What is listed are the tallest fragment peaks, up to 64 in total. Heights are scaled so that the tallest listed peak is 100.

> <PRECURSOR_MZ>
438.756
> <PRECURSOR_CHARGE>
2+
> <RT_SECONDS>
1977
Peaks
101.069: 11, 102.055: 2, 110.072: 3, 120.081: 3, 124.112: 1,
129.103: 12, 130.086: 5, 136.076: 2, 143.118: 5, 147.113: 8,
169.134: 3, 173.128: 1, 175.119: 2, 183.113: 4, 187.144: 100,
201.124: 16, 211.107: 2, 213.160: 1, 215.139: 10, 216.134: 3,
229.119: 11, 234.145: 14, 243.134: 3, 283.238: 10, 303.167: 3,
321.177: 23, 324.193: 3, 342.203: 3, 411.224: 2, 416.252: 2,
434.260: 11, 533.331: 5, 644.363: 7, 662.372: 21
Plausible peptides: {"TIEVLSSK": "99%"}
Formula: C38H69N9O14 | Backbone bonds with an ion: 6 of 7 | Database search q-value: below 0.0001 | Observed mass: 875.497 Da | Stretches of unproven order: T1-I2
Identified fragments: 187.144 a2, 321.177 y3, 662.372 y6, 201.124 internal LS, 234.145 y2, 129.103 y1-H2O, 434.260 y4, 229.119 internal EV, 215.139 b2, 147.113 y1, 644.363 y6-H2O, 533.331 y5, 130.086 y1-NH3, 183.113 internal LS-H2O, 243.134 internal IE, 216.134 y2-H2O, 342.203 internal IEV, 303.167 y3-H2O, 324.193 internal IEV-H2O, 211.107 internal EV-H2O, 102.055 Imm-E, 416.252 y4-H2O, 213.160 internal VL, 173.128 internal LS-CO

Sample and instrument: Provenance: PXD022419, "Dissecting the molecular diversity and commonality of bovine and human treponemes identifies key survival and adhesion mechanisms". Sample conditions: material: cell pellet. Digestion was done with trypsin. The instrument in this experiment was Q Exactive.